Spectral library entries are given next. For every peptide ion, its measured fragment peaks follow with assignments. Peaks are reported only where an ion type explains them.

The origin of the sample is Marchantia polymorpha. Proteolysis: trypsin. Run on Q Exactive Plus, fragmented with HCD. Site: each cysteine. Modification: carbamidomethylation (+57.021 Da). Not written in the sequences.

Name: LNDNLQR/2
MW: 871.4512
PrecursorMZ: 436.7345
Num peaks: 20
158.093 3 y_1-NH3
175.119 36 y_1
200.139 9 a_2
211.107 17 b_2-NH3
228.135 19 b_2
230.077 9 internal ND
286.151 17 y_2-NH3
303.178 23 y_2
326.133 3 b_3-NH3
343.162 7 b_3
344.122 3 internal NDN
416.261 19 y_3
440.179 6 b_4-NH3
457.203 3 b_4
513.278 5 y_4-NH3
530.305 41 y_4
628.306 7 y_5-NH3
645.331 78 y_5
742.348 32 y_6-NH3
759.374 100 y_6
Probability: 0.99

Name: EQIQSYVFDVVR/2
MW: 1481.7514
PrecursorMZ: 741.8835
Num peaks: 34
101.071 10 immonium Q
102.055 12 a_1
120.081 5 immonium F
136.075 6 immonium Y
175.119 18 y_1
198.087 4 internal QS-H2O
214.155 3 internal QI-CO
216.097 5 internal QS
230.113 4 a_2
240.097 51 b_2-H2O
241.080 9 b_2-NH3
242.149 25 internal QI
258.108 61 b_2
274.187 7 y_2
311.170 3 internal IQS-H2O
329.178 5 internal IQS
353.181 27 b_3-H2O
370.208 6 internal QIQ
371.190 8 b_3
373.254 20 y_3
481.239 6 b_4-H2O
488.281 10 y_4
547.782 10 y_9-H2O++
568.270 5 b_5-H2O
635.349 37 y_5
668.350 4 y_11-H2O++
734.417 39 y_6
897.479 40 y_7
966.495 3 y_8-H2O
984.513 100 y_8
1094.562 7 y_9-H2O
1095.543 19 y_9-NH3
1112.572 65 y_9
1225.655 42 y_10
Probability: 0.99

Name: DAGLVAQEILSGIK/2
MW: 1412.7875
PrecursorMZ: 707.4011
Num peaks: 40
129.102 2 y_1-H2O
130.086 3 y_1-NH3
143.117 7 internal GL-CO
147.112 10 y_1
159.076 10 a_2
171.112 9 internal GL
185.164 4 internal LV-CO
187.071 19 b_2
200.102 2 internal AQ
213.159 2 internal LV
242.149 6 internal AGL
244.092 100 b_3
260.196 2 y_2
270.180 5 internal GLV
299.171 2 internal VAQ
317.217 7 y_3
329.145 3 internal AQE
329.180 31 a_4
339.166 3 b_4-H2O
341.217 4 internal AGLV
357.176 56 b_4
404.249 21 y_4
428.251 5 a_5
435.258 2 y_8-H2O++
438.234 2 b_5-H2O
442.229 3 internal AQEI
456.244 14 b_5
499.285 2 a_6
517.333 13 y_5
527.285 3 b_6
630.415 10 y_6
759.457 16 y_7
869.500 3 y_8-H2O
870.494 6 y_8-NH3
887.517 25 y_8
940.550 2 y_9-H2O
941.525 2 y_9-NH3
958.554 94 y_9
1057.622 67 y_10
1227.726 4 y_12
Probability: 0.99

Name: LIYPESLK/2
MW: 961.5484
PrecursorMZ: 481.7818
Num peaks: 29
102.055 4 immonium E
129.102 11 y_1-H2O
130.086 5 y_1-NH3
136.075 35 immonium Y
147.112 13 y_1
173.128 13 internal SL-CO
183.112 3 internal SL-H2O
199.107 3 internal PE-CO
199.180 100 a_2
201.123 7 internal SL
227.101 6 internal PE
227.174 33 b_2
233.128 3 internal YP-CO
260.197 4 y_2
261.122 5 internal YP
287.165 6 y_5++
296.123 3 internal PES-H2O
314.133 7 internal PES
347.228 16 y_3
368.696 7 y_6++
390.163 4 internal YPE
427.219 5 internal PESL
476.271 4 y_4
477.195 4 internal YPES
555.310 5 y_5-H2O
573.323 55 y_5
718.373 8 y_6-H2O
736.385 88 y_6
849.472 18 y_7
Probability: 0.99